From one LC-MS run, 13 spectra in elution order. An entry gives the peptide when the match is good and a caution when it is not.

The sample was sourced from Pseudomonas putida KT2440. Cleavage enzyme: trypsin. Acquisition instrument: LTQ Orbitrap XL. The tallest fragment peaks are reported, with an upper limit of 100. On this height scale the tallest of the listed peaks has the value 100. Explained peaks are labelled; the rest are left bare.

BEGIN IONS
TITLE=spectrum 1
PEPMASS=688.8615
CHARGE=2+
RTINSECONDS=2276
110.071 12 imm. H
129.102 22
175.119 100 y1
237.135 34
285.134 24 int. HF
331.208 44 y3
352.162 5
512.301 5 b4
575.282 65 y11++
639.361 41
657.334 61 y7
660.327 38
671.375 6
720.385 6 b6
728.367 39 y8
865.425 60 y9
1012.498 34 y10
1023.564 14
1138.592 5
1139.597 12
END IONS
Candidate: VKHFHAPGGN(deam)GVR
Confidence: secure, 98%
Alternatives: none close
Monoisotopic mass: 1375.7109 Da; Bond coverage: 7 of 12; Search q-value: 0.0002; Taxon: Pseudomonas putida; Stretches of unproven order: V1-K2, P7-N10, G11-V12

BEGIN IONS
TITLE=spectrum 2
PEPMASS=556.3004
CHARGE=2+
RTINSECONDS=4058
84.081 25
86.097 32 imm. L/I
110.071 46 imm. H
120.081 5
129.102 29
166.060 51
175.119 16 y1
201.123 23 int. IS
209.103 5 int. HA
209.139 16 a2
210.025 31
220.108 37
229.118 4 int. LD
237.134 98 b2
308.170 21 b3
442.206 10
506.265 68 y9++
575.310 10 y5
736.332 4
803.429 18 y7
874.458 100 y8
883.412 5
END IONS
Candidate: VHALDEAISR with an M+1 precursor
Confidence: secure, 99%
Alternatives: none close
Monoisotopic mass: 1109.5829 Da; Bond coverage: 5 of 9; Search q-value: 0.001; Taxon: Pseudomonas putida; Stretches of unproven order: L4-D5, E6-S9

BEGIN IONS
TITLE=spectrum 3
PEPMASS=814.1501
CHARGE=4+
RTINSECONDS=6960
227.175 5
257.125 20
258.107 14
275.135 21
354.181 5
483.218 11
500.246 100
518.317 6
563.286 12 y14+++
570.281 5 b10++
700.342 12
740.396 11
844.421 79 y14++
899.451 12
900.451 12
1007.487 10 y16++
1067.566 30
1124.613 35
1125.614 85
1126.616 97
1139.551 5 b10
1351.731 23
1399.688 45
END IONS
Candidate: FLEGHAQVEQVYYPGLESHPQHELC(cam)KR with an M+2 precursor
Confidence: uncertain, 60%
Alternatives: anything else, uncertain, 40%

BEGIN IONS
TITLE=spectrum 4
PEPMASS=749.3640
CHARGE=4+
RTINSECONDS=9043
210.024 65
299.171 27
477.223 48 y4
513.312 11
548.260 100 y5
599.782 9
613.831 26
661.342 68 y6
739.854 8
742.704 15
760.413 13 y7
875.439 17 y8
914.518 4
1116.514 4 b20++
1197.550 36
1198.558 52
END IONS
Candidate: GVPVEKMEHVYLGPSYSNEDVIAAC(cam)AR with an M+3 precursor
Confidence: uncertain, 45%
Alternatives: GVPVEKM(ox)EHVYLGPAYSNEDVIAAC(cam)AR with an M+3 precursor, outside chance, 10%; anything else, uncertain, 45%
More than one peptide fits the precursor and some of the fragments.

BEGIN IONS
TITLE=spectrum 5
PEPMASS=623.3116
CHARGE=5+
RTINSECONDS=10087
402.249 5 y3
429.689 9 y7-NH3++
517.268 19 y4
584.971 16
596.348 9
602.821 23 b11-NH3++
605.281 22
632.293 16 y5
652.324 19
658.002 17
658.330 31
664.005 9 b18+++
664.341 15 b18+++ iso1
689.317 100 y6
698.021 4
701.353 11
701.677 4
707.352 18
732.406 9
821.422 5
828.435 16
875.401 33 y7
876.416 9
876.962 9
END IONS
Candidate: QGVLKNPHSFINTTPHMSFVWGDDNIR with an M+2 precursor
Confidence: uncertain, 55%
Alternatives: anything else, uncertain, 45%

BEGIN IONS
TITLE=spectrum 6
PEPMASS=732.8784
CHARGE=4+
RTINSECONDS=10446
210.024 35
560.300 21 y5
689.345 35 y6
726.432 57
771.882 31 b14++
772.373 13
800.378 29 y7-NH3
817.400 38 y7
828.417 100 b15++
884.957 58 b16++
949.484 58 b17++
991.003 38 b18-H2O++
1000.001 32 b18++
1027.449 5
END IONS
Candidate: RSVLEAENSAEREALLETLQEGQ(deam)QVK
Confidence: uncertain, 45%
Alternatives: RSVLEAENSAEREALLETLQEGQQ(deam)VK, uncertain, 40%; anything else, outside chance, 15%
The fragments leave the site open.
Taxon: Pseudomonas putida

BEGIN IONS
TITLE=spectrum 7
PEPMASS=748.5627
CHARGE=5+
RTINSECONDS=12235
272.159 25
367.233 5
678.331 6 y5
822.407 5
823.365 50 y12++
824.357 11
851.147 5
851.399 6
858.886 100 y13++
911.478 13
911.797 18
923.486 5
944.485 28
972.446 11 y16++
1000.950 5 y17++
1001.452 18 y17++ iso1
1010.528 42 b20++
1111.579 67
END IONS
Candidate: LGFPC(cam)IIRPSFTMGGTGGGIAYNREEFEEIC(cam)TR with an M+3 precursor
Confidence: uncertain, 60%
Alternatives: anything else, uncertain, 40%

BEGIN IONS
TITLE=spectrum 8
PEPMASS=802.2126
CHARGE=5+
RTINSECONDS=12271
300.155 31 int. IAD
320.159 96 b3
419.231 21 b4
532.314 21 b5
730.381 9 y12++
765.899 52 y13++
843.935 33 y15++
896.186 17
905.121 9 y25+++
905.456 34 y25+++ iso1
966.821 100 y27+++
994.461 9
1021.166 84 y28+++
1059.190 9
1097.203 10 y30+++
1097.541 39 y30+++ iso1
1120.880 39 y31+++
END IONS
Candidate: GYVVLIADLYGQSVRPSNADEAGVAMMPLKNDRGELR with an M+2 precursor
Confidence: probable, 85%
Alternatives: anything else, outside chance, 15%
Monoisotopic mass: 4004.0248 Da; Bond coverage: 11 of 36; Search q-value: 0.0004; Taxon: Pseudomonas putida; Stretches of unproven order: G1-V3, D8-L9, G11-Q12, S13-A22, G23-V24, M26-R37

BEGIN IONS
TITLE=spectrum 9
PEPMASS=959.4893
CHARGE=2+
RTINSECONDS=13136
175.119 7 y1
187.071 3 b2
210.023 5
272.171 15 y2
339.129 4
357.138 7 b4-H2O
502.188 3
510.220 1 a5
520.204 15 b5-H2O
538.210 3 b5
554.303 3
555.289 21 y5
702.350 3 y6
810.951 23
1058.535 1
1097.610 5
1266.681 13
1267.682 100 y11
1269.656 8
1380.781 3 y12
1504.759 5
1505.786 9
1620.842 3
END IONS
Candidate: DASTYIPLQNLFPGQ(deam)PR
Confidence: probable, 85%
Alternatives: anything else, outside chance, 15%
Monoisotopic mass: 1916.9632 Da; Bond coverage: 7 of 16; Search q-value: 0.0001; Taxon: Pseudomonas putida; Stretches of unproven order: D1-A2, S3-Y5, P7-L11, P13-Q15

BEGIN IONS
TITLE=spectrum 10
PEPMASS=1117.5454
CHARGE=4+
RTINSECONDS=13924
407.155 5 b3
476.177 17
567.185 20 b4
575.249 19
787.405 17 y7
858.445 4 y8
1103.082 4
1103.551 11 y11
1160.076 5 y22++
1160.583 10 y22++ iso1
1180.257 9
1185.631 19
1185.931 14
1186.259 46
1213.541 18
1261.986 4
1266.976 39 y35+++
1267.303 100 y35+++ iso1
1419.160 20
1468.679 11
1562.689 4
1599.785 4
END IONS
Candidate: DYQC(cam)VPFPGTDKSFLYNIDSLVVFKQNNAGTSAGQQDIAR with an M+3 precursor
Confidence: uncertain, 40%
Alternatives: DYQC(cam)VPFPGTDKSFLYNIDSLVVFKQNN(deam)AGTSAGQQDIAR with an M+2 precursor, outside chance, 5%; DYQC(cam)VPFPGTDKSFLYNIDSLVVFKQN(deam)NAGTSAGQQDIAR with an M+2 precursor, outside chance, 5%; anything else, uncertain, 50%
The extra dalton could be deamidation or an isotope peak.

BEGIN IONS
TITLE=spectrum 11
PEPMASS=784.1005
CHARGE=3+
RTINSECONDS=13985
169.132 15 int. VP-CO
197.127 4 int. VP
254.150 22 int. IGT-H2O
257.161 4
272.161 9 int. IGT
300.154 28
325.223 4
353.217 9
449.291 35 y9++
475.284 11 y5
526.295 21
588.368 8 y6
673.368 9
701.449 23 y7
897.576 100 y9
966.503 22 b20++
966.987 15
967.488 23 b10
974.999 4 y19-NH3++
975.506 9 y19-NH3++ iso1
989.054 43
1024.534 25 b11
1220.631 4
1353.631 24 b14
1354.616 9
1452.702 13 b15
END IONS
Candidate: GGGIVEHFGLGVDDVPVLIGTLGK with an M+1 precursor
Confidence: probable, 90%
Alternatives: none close
Monoisotopic mass: 2348.2740 Da; Bond coverage: 8 of 23; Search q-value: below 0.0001; Taxon: Pseudomonas putida; Stretches of unproven order: G1-L10, V12-D14, P16-V17, T21-K24

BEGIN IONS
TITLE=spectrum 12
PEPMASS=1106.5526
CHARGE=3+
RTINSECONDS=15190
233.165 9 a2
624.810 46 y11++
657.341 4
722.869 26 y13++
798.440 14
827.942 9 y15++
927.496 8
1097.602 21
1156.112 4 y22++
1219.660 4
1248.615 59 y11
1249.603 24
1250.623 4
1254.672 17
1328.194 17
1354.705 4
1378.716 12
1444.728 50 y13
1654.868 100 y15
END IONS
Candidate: LFC(cam)DEIEVGMVGVNVPLPVPVAYHSFGGWK with an M+1 precursor
Confidence: uncertain, 55%
Alternatives: anything else, uncertain, 45%

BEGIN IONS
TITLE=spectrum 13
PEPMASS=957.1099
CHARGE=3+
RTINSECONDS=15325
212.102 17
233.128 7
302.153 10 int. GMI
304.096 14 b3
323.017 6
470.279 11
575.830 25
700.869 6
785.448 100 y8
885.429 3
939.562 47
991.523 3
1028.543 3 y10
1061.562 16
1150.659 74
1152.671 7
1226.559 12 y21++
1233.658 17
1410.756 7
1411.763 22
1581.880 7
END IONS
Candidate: DGMIFEVNQHFEDMFGWPGSQVIGK with an M+1 precursor
Confidence: uncertain, 60%
Alternatives: anything else, uncertain, 40%